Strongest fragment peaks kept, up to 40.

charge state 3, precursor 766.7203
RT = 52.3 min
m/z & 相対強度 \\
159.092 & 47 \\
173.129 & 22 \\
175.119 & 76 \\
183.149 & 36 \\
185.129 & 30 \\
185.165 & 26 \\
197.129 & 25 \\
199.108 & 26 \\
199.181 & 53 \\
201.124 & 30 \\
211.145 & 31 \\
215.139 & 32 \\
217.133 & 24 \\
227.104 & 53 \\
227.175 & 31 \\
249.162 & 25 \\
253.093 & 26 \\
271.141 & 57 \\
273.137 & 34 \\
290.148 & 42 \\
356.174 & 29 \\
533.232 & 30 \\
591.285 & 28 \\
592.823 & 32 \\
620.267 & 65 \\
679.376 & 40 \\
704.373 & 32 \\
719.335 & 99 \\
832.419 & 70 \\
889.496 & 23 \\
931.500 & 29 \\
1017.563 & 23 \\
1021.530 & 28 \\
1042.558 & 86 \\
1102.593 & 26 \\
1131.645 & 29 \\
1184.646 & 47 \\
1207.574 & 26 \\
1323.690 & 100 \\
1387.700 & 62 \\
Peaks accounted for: 175.12 y1, 290.15 y2, 533.23 y5, 620.27 y6, 719.34 y7, 832.42 y8, 1042.56 y10, 1387.70 y13, 271.14 b3, 1323.69 y13-CH4SO, 356.17 int AFH, 159.09 imm W
First choice: GVNWVAFHPTM[Oxidation]PLIVSGADDR
Match probability: 0.90
PTMs: oxidation on M11
Chemical formula: C103H156N28O30S
Theoretical neutral mass: 2297.1263 Da
Matched intensity: 47%
Bonds covered: 9 of 20
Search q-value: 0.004
Observed mass: 2297.139 Da

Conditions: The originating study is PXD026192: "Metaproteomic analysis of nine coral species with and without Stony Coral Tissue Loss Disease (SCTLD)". Sample conditions: organism: Pseudodiploria strigosa; material: coral nubbin (tissue with skeleton). Proteins were subjected to digestion with trypsin. The measurements were made on Orbitrap Fusion Lumos.